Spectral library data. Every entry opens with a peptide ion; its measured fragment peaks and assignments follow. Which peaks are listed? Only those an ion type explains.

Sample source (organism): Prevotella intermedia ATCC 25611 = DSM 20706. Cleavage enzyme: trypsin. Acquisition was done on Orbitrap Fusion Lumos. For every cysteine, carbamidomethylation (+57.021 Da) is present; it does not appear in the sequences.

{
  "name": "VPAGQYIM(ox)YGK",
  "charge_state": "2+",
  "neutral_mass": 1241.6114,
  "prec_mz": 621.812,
  "masses": [86.096,101.071,129.102,130.086,136.075,147.113,169.133,186.123,197.128,204.134,226.118,268.167,354.177,367.199,450.234,514.233,540.281,572.279,627.318,726.381,790.381,911.463,975.461,982.502,1046.499,1079.549],
  "heights": [31,4,72,11,59,27,20,10,25,17,15,7,19,20,12,18,48,100,14,16,19,17,43,32,40,10],
  "ion": ["immonium L/I","immonium Q","y1-18","y1-17","immonium Y","y1","a2","y2-18","b2","y2","int. PAG","b3","int. PAGQ","y3","y4-64","y4","y10-64(2+)","y10(2+)","y5","y6-64","y6","y8-64","y8","y9-64","y9","y10-64"]
}
Estimated confidence: high

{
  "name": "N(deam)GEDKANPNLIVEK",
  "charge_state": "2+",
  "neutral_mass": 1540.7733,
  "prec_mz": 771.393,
  "masses": [102.054,129.102,130.086,147.112,173.055,212.102,213.159,244.128,258.144,274.103,276.155,284.087,302.097,325.186,375.223,417.125,438.270,439.228,462.686,471.200,488.306,519.233,527.209,527.743,537.337,545.219,563.333,584.283,598.245,601.390,616.255,620.846,712.289,713.272,713.879,715.432,730.298,762.382,762.880,812.485,827.359,924.368,926.528,941.393,997.564,1037.455,1054.475,1125.660,1149.555,1150.534,1167.558,1240.684,1266.631,1395.682],
  "heights": [10,87,26,59,15,26,6,33,66,7,66,11,32,28,85,42,25,10,13,81,42,10,7,47,11,20,18,16,32,7,40,17,12,14,34,11,72,11,47,100,7,8,63,44,75,21,67,10,10,15,38,10,15,7],
  "ion": ["immonium E","y1-18","y1-17","y1","b2","int. NP","int. IV","int. DK","y2-18","a3","y2","b3-18","b3","int. PNL","y3","b4","int. PNLI","int. NPNL","b9-17(2+)","b9(2+)","y4","b10-17(2+)","b5-18","b10(2+)","int. PNLIV","b5","y10(2+)","b11(2+)","b6-18","y5","b6","y11(2+)","b7-18","b7-17","y13(2+)","y6","b7","p-18(2+)","p-17(2+)","y7","b8","b9-17","y8","b9","y9","b10-17","b10","y10","b11-18","b11-17","b11","y11","b12","b13"]
}
Estimated confidence: high